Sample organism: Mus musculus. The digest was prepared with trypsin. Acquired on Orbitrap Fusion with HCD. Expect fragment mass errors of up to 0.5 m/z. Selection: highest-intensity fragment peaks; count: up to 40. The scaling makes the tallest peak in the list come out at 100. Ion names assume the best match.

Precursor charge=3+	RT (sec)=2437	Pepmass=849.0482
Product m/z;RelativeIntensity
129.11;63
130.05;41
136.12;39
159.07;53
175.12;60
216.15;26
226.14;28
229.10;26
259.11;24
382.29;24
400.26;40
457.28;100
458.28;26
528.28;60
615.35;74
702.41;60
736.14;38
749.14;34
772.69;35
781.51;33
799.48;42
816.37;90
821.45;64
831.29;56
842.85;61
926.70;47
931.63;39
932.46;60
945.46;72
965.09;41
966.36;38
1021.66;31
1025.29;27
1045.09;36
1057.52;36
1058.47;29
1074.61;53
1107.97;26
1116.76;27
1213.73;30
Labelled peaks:
175.12 → y(1)
400.26 → y(4)
457.28 → y(5)
528.28 → y(6)
615.35 → y(7)
702.41 → y(8)
816.37 → y(9)
945.46 → y(10)
1074.61 → y(11)
216.15 → b(2)
781.51 → b(7)
1213.73 → b(11)
1045.09 → b(19)++
382.29 → y(4)-H2O
229.10 → y(2)-NH3 or y(5)++
458.28 → y(5) 13C
Rank 1: SKFSFLASDTEEEEENSSAGPGAR (99%)
Mass error: -1.0 ppm
Intensity explained: 45%
Bonds covered: 12 of 23
Protein: Histone-lysine N-methyltransferase SETD1A (Setd1a, E9PYH6)
Residues: 514-537
Neutral mass: 2544.123 Da
Residues the ladder does not order: S1-K2, F3-A7, S8-E11, P21-A23